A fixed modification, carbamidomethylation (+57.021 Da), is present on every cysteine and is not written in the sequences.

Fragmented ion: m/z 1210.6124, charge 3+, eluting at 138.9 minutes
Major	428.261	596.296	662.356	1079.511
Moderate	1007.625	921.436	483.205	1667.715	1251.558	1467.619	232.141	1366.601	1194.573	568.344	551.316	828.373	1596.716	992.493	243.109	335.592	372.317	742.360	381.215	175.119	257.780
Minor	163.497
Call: LLNQVLVNLPTSISQQTIAETDGDSAGSDSFPVGR [probable, 90%]
Mods: none
Chemical formula: C155H253N43O57
Monoisotopic mass: 3628.8220 Da
Share of listed intensity explained: 69%
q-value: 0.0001
From protein: Protein SLC31A2 (SLC31A2, O15432)
Residues: 50-84
Order not shown by the fragments: L1-V5, L6-L9, P10-I18, A19-E20, G23-D24, G27-D29, S30-F31, P32-V33
Peaks accounted for:
y4 428.26
y6 662.36
y11 1079.51
b9 1007.63
y9 921.44
y17 1667.72
y13 1251.56
y15 1467.62
y2 232.14
y14 1366.60
b5 568.34
b5-NH3 551.32
y10 992.49
int. NQ 243.11
y1 175.12

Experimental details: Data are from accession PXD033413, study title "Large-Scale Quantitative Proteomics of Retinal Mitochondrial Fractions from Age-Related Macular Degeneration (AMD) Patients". The analysed material came from Homo sapiens. Recorded for this sample: material: retinal pigment epithelium, organelle-enriched fraction; clinical group: no AMD (Minnesota Grading System stage 1). Enzyme: trypsin. The experiment used Orbitrap Fusion Lumos as its mass spectrometer.